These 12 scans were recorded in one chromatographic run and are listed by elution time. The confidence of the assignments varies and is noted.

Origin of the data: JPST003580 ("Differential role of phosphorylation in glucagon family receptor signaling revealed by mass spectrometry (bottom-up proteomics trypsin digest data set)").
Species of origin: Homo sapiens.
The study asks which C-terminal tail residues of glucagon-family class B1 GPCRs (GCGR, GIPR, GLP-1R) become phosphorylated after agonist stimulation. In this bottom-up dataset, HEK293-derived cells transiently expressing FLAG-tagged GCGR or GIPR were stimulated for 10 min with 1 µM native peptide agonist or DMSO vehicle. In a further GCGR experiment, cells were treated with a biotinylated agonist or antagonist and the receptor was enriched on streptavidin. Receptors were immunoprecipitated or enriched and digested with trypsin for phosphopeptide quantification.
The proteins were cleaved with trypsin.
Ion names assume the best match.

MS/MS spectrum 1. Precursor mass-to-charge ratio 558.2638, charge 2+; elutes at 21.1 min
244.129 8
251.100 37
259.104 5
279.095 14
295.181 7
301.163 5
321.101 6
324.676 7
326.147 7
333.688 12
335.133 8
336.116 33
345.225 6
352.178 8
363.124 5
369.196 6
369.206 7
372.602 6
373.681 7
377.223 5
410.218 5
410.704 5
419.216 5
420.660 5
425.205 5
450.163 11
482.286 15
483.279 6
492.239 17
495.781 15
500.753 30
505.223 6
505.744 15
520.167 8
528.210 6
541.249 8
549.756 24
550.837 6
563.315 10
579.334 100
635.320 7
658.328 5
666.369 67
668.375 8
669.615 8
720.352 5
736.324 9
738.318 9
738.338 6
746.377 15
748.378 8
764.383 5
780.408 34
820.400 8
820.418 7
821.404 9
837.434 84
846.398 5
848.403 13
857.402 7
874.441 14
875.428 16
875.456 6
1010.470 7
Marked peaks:
y2+	369.196
y3+	482.286
y4+	579.334
y5+	666.369
y5++	333.688
y6+	780.408
y7+	837.434
y7++	419.216
y8++	500.753
b2+	279.095
b3+	336.116
b4+	450.163
y2-NH3+	352.178
y7-NH3+	820.400
y7-H2O++	410.218
y7-NH3++	410.704
y8-NH3++	492.239
b5-NH3+	520.167
a2+	251.100
precursor-NH3++	549.756
internal-GNS	259.104
internal-YGN	335.133
Candidate sequences:
* DYGNSPLH[Carbamidomethyl]R, probability 75%

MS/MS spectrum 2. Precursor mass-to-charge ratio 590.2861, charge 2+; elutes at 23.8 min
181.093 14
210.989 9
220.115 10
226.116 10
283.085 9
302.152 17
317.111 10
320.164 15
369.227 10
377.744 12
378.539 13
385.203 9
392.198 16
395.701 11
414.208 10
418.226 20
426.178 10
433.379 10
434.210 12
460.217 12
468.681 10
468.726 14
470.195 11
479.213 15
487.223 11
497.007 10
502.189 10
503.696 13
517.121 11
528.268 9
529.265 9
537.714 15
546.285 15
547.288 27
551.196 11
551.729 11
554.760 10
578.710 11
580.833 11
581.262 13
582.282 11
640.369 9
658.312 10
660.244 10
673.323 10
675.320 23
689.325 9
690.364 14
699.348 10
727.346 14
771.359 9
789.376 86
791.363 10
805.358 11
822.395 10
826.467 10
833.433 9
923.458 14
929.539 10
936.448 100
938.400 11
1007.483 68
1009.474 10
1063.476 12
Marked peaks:
y3+	418.226
y4+	546.285
y5+	675.320
y6+	789.376
y7+	936.448
y7++	468.726
y8+	1007.483
y9++	554.760
y4-H2O+	528.268
y4-NH3+	529.265
y5-NH3+	658.312
y6-H2O+	771.359
y7-NH3++	460.217
b3-H2O+	226.116
b5-H2O+	487.223
Candidate sequences:
* ATAFNEQVD[Carbamidomethyl]K, probability 70%

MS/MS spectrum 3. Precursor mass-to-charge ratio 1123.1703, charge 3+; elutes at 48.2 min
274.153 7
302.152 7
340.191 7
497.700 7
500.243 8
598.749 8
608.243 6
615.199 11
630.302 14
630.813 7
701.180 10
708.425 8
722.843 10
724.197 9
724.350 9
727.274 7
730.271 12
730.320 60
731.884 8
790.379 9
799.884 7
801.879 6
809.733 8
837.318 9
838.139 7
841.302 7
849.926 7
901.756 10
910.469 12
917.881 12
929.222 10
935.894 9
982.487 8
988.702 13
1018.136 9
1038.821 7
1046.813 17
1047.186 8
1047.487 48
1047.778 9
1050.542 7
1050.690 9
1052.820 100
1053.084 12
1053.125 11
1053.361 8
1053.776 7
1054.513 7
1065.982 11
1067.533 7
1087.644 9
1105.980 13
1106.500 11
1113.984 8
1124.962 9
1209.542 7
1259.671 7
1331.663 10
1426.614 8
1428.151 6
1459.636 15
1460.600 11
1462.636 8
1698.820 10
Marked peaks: none
Candidate sequences: no reliable match

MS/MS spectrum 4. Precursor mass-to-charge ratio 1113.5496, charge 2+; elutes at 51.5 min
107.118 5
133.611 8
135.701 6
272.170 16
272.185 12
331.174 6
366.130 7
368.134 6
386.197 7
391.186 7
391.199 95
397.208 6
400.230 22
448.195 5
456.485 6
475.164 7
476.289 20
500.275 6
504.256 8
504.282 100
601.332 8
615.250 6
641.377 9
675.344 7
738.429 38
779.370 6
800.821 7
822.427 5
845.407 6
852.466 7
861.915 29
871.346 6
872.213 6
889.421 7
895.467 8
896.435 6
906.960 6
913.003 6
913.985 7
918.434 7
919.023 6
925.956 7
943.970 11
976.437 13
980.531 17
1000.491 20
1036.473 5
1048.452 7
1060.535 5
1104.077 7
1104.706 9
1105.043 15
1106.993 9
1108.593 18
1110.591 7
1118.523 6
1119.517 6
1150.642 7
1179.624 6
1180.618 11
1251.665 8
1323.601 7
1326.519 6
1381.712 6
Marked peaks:
y2+	272.170
y3+	400.230
y5+	641.377
y6+	738.429
y7+	852.466
y8+	980.531
y9+	1108.593
y10+	1179.624
y12+	1381.712
y15++	861.915
b3+	391.199
b4+	504.282
b5+	601.332
b7+	845.407
b8+	976.437
b10+	1118.523
a4+	476.289
precursor-NH3++	1105.043
internal-PDEMAA	615.250
b10+ iso1	1119.517
Candidate sequences:
* [Carbamidomethyl]-VAYIPDEMAAQQNPLQQPR, probability 75%

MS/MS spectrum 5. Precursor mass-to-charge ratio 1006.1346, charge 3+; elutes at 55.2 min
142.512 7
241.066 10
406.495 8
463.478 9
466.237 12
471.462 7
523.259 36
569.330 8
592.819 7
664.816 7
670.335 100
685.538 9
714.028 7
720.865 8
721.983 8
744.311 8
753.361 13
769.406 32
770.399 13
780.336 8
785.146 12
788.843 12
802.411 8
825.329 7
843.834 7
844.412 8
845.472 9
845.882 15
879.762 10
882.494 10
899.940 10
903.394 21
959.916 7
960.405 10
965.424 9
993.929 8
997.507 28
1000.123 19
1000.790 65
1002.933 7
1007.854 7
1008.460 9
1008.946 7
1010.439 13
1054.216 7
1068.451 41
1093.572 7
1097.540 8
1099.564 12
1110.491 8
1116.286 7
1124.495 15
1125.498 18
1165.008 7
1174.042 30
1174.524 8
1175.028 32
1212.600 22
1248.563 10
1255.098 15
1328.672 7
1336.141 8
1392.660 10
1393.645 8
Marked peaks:
y3+	466.237
y4+	523.259
y5+	670.335
y6+	769.406
y7+	882.494
y8+	997.507
y10+	1212.600
y12++	720.865
y26++	1392.660
b16++	788.843
b19++	959.916
b20++	1010.439
b22++	1124.495
b23++	1174.042
b15-H2O++	744.311
b16-NH3++	780.336
b23-H2O++	1165.008
precursor-H2O+++	1000.123
Candidate sequences:
* MTNYGEEGTHVGSAAALDNTDLVFGQYR, probability 90%
Calculated monoisotopic mass: 3015.3669 Da | Source protein: 2-oxoisovalerate dehydrogenase subunit alpha, mitochondrial (BCKDHA, P12694) | Stretches of unproven order: M1-T2, N3-A16, L17-D18, Q26-R28

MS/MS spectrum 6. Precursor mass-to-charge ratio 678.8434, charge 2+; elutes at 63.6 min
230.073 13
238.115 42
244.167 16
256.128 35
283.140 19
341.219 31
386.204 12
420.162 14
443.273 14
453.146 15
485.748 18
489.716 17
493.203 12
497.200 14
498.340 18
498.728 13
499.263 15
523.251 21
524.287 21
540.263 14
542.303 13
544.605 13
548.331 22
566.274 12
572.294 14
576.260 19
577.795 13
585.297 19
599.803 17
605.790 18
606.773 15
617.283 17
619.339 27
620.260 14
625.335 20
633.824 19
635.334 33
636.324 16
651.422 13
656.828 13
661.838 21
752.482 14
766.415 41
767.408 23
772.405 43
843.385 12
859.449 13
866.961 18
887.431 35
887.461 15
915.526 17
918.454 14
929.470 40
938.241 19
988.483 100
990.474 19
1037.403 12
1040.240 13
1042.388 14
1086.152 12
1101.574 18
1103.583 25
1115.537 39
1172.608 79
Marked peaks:
y4+	524.287
y5+	625.335
y6+	772.405
y7+	887.431
y8+	988.483
y9+	1101.574
y10+	1172.608
y11++	635.334
b3+	256.128
b6+	585.297
y8-H2O++	485.748
y10-H2O++	577.795
b3-H2O+	238.115
Candidate sequences:
* SPALTDFTFMVK, probability 99%
Calculated monoisotopic mass: 1355.6795 Da | Source protein: Propionyl-CoA carboxylase beta chain, mitochondrial (PCCB, P05166) | Stretches of unproven order: F9-K12

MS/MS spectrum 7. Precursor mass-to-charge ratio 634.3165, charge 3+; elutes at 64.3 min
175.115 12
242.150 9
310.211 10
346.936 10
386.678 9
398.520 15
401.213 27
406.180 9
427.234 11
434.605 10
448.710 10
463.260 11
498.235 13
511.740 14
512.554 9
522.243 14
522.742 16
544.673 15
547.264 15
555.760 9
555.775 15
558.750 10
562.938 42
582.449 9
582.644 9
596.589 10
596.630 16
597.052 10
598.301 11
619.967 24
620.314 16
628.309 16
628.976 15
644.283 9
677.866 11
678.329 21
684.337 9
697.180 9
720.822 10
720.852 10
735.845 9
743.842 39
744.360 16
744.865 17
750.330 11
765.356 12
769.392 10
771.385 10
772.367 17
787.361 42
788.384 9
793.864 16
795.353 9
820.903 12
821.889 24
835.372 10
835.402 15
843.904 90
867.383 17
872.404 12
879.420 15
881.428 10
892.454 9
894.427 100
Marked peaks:
y3+	401.213
y7+	892.454
y12++	743.842
y13++	787.361
y14++	843.904
y14+++	562.938
y15++	894.427
y4-NH3+	498.235
b3-H2O+	310.211
precursor-H2O+++	628.309
Candidate sequences:
* ITISSLQDLTLYNPER, carrying a calcium ion in place of two protons (+37.947 Da) at an undetermined site, probability 40%

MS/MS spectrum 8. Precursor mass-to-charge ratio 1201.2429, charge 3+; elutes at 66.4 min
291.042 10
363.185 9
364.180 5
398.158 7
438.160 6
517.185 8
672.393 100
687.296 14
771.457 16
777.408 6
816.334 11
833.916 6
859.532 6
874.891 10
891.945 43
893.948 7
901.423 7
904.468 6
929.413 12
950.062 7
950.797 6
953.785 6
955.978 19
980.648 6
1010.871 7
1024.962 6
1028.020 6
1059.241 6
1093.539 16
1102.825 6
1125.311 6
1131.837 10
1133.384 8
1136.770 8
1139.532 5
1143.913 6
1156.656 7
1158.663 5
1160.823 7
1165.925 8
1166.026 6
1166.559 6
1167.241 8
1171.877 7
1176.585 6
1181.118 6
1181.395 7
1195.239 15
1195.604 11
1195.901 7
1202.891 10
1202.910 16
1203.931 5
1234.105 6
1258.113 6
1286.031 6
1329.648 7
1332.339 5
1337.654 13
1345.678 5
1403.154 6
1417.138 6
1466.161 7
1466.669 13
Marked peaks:
y3+	363.185
y6+	672.393
y7+	771.457
y17++	891.945
y19++	955.978
y21++	1093.539
y24++	1258.113
b5+	517.185
b7+	687.296
b8+	816.334
b9+	929.413
a9+	901.423
precursor-H2O+++	1195.239
Candidate sequences:
* N[Deamidated]GQESGLEIGTDTIQFGAPASNGNENEVVPVLSEK, probability 80%

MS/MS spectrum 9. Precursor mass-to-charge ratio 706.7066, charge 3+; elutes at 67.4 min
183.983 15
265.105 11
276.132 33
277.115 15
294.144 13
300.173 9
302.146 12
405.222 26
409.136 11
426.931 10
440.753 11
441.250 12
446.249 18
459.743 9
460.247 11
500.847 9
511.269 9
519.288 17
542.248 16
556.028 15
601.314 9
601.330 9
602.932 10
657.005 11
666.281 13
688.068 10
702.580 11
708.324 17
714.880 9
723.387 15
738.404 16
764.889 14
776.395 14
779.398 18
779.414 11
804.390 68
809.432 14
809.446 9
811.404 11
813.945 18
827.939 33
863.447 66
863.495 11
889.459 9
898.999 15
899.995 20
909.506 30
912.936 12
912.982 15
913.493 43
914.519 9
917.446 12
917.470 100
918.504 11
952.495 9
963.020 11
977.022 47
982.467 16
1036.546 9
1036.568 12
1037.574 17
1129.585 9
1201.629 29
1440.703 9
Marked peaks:
y2+	294.144
y10+	1201.629
y10++	601.314
b6+	804.390
b7+	917.470
b13++	827.939
b14++	863.447
b15++	912.982
b16++	977.022
y2-H2O+	276.132
y2-NH3+	277.115
y7-NH3+	811.404
y13-NH3++	779.414
a6+	776.395
internal-PIYH	511.269
Candidate sequences:
* EREEFLIPIYHQVAVQF, probability 90%
Calculated monoisotopic mass: 2117.0946 Da | Source protein: Acetyl-CoA carboxylase 1 (ACACA, Q13085) | Stretches of unproven order: E1-L6, P8-V13

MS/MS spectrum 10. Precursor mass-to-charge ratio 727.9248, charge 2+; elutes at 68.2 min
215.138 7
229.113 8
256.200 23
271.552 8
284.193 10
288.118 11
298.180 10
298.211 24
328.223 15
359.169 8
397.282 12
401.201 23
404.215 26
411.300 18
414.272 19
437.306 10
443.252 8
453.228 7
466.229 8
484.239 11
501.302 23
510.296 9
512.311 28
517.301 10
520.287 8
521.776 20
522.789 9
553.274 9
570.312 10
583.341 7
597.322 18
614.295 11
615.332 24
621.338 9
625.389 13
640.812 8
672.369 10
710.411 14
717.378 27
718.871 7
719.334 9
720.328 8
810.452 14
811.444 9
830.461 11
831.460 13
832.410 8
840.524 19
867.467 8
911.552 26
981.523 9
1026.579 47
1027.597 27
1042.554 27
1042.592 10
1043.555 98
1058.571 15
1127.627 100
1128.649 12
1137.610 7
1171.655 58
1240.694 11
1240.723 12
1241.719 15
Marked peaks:
y3+	404.215
y4+	517.301
y7+	840.524
y8+	911.552
y9+	1026.579
y10+	1127.627
y11+	1240.723
b2+	215.138
b3+	328.223
b6+	615.332
b6-H2O+	597.322
b7-H2O+	710.411
internal-TDA	288.118
internal-LTDA	401.201
internal-LLTD	443.252
y11+ iso1	1241.719
Candidate sequences:
* TLLTDALPLLEQK, probability 99%
Calculated monoisotopic mass: 1453.8392 Da | Source protein: Nuclear pore complex protein Nup85 (NUP85, Q9BW27) | Stretches of unproven order: T1-L2, L7-L9, E11-K13

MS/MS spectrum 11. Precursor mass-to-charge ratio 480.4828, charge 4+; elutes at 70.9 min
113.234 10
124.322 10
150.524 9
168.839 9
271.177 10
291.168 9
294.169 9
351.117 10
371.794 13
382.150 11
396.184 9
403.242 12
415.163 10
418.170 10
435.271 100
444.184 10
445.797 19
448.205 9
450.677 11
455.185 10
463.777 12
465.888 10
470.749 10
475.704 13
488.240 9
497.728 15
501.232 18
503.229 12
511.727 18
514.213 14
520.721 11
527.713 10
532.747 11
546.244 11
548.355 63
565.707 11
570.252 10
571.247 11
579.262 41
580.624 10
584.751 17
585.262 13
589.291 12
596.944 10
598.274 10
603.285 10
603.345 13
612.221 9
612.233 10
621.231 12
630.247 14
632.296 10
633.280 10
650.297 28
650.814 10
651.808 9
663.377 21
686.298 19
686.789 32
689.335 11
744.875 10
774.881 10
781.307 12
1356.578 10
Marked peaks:
y3+	435.271
y4+	548.355
y5+	663.377
y14++	774.881
b7+	781.307
y2-NH3+	271.177
Candidate sequences:
* IQEGVESLAGYADIFLR + a calcium ion in place of two protons (+37.947 Da) (site open), probability 40%

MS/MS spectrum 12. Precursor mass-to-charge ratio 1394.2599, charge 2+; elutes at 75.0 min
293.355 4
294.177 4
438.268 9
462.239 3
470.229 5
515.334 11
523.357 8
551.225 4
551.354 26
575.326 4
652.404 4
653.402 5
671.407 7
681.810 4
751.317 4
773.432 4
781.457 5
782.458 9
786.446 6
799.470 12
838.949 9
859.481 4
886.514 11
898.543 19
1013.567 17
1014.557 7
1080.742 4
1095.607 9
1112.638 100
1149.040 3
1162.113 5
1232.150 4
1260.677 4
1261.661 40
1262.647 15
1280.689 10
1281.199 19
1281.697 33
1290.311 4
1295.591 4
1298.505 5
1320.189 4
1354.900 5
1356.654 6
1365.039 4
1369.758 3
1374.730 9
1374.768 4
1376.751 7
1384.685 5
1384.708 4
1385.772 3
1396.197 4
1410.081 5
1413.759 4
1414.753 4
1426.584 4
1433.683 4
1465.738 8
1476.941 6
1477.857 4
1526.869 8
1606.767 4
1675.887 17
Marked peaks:
y5+	515.334
y12+	1261.661
y13+	1374.730
y16+	1675.887
y23++	1232.150
y24++	1280.689
b4+	438.268
b5+	551.354
b6+	652.404
b7+	799.470
b8+	898.543
b9+	1013.567
b10+	1112.638
b13+	1413.759
b14+	1526.869
b7-H2O+	781.457
b7-NH3+	782.458
b10-NH3+	1095.607
a5+	523.357
precursor-NH3++	1385.772
y24++ iso1	1281.199
y24++ iso2	1281.697
b13+ iso1	1414.753
Candidate sequences:
* NIPLITFVDVPGFLPGTAQEYGGIIR, probability 90%
Calculated monoisotopic mass: 2786.5007 Da | Source protein: Propionyl-CoA carboxylase beta chain, mitochondrial (PCCB, P05166) | Stretches of unproven order: N1-I2, P11-F13, P15-Y21, G22-R26